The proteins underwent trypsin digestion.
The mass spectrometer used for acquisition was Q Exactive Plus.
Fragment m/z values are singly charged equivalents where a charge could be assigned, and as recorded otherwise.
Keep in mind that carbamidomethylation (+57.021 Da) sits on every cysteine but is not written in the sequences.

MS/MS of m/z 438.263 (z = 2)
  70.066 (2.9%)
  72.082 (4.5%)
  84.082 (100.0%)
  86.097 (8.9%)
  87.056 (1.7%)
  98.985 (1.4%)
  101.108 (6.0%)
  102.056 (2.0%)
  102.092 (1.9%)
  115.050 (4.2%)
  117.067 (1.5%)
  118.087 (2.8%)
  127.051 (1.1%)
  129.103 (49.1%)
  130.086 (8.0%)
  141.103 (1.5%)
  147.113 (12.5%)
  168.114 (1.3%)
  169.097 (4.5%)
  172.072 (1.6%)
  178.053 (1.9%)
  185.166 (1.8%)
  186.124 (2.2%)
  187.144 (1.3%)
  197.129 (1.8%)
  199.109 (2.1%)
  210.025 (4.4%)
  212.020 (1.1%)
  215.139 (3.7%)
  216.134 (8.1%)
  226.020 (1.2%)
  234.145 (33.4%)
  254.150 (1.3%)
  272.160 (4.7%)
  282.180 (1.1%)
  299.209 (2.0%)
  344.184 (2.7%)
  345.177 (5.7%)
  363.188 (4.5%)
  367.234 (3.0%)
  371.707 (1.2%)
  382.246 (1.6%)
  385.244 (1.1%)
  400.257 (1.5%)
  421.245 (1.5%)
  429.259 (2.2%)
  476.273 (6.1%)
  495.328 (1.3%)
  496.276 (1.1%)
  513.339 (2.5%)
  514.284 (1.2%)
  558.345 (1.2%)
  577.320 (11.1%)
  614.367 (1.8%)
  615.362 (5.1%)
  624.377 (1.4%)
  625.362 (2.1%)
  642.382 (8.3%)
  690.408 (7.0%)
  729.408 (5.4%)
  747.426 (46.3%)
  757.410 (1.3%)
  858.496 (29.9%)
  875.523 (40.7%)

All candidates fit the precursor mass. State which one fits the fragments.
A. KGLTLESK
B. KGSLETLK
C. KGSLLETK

A - KGLTLESK. b and y ions matched in the spectrum: 13 for A, 5 for B and 5 for C.

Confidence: very strong
Marked peaks:
| m/z | ion |
|---|---|
| 147.11 | y1 |
| 234.15 | y2 |
| 363.19 | y3 |
| 476.27 | y4 |
| 577.32 | y5 |
| 690.41 | y6 |
| 747.43 | y7 |
| 186.12 | b2 |
| 299.21 | b3 |
| 400.26 | b4 |
| 513.34 | b5 |
| 642.38 | b6 |
| 729.41 | b7 |
| 129.10 | y1-H2O |
| 130.09 | y1-NH3 |
| 216.13 | y2-H2O |
| 345.18 | y3-H2O |
| 168.11 | b2-H2O |
| 169.10 | b2-NH3 |
| 282.18 | b3-NH3 |
| 382.25 | b4-H2O |
| 495.33 | b5-H2O |
| 624.38 | b6-H2O |
| 625.36 | b6-NH3 |
| 101.11 | a1 |
| 429.26 | p-H2O++ |
| 875.52 | p |
| 254.15 | internal GLT-H2O |
| 272.16 | internal GLT |
| 344.18 | internal TLE |
| 385.24 | internal GLTL |
| 84.08 | imm. K-NH3 |
| 86.10 | imm. L/I |
| 102.06 | imm. E |